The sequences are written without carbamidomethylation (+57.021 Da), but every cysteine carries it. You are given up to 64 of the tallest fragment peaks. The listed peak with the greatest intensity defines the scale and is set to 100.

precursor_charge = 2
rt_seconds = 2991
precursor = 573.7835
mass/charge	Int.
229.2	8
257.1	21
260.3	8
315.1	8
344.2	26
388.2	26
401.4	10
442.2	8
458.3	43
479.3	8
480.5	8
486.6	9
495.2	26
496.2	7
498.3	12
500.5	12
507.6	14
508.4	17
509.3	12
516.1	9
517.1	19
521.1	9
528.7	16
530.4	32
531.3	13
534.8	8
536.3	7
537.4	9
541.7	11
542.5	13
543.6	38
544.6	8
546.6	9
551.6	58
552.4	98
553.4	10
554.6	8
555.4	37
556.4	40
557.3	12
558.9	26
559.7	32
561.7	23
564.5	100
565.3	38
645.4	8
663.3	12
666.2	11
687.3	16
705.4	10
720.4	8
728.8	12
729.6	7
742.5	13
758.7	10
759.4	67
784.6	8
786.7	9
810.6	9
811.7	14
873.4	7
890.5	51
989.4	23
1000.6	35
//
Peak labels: y2 at 260.3, y5 at 645.4, y6 at 759.4, y7 at 890.5, y8 at 989.4, b2 at 257.1, b8 at 1000.6, y7-NH3 at 873.4, a2 at 229.2, b3 or y3 at 388.2, y6-NH3 or b6-NH3 at 742.5, precursor-H2O++ at 564.5
Sequences that fit: {"(+43.01)-NVMNQEQIK": "likely"}
Precursor neutral mass: 1145.552 Da

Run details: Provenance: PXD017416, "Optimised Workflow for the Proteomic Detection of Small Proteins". Derived from Bacillus subtilis subsp. subtilis str. 168. Experimental condition: strain: 168 trp+; material: cells; extract: Lys-C digest; method: LTQ Orbitrap Elite, CID. Frag. method: CID. Expect fragment mass errors of up to 0.5 m/z.